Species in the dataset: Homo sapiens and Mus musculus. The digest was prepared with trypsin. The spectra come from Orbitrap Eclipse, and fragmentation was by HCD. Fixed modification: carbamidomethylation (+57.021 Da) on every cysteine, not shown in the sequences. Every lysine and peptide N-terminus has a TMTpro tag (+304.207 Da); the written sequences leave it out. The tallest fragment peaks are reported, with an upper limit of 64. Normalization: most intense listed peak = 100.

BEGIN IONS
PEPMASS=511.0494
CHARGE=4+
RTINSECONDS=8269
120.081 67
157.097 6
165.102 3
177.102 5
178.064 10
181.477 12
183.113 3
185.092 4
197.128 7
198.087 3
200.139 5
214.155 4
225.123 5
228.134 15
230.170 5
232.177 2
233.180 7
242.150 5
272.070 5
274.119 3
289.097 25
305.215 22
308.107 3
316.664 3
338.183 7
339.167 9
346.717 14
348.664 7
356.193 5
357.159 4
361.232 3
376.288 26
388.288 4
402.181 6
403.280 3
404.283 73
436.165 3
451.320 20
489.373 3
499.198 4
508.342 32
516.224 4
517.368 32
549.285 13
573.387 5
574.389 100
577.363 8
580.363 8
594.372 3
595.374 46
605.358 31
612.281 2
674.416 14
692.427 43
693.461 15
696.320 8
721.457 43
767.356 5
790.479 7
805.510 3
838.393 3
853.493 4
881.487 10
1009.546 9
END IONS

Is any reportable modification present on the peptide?
No, there is none to report.

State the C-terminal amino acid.
It is lysine (K).

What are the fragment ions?
y_1 = 451.320; y_2 = 508.342; y_3 = 595.374; y_4 = 692.427; y_4++ = 346.717; y_5 = 805.510; b_1 = 404.283; b_2 = 517.368; b_3 = 574.389; b_4 = 721.457; b_5 = 881.487; b_6 = 1009.546; y_3-H2O = 577.363; y_4-H2O = 674.416; a_1 = 376.288; a_2 = 489.373; a_4 = 693.461; a_5 = 853.493; int PS-CO = 157.097; int PS = 185.092; int LN-CO = 200.139; int QL-CO = 214.155; int LN = 228.134; int QL = 242.150; int CQ = 289.097; int FC = 308.107; int QLN = 356.193; int CQL = 402.181; int FCQ = 436.165; int CQLN = 516.224; imm. F = 120.081; whole tag = 305.215

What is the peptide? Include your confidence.
VLGFCQLNLPSGK
Confidence: 99%

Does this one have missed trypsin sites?
Missed sites: 0.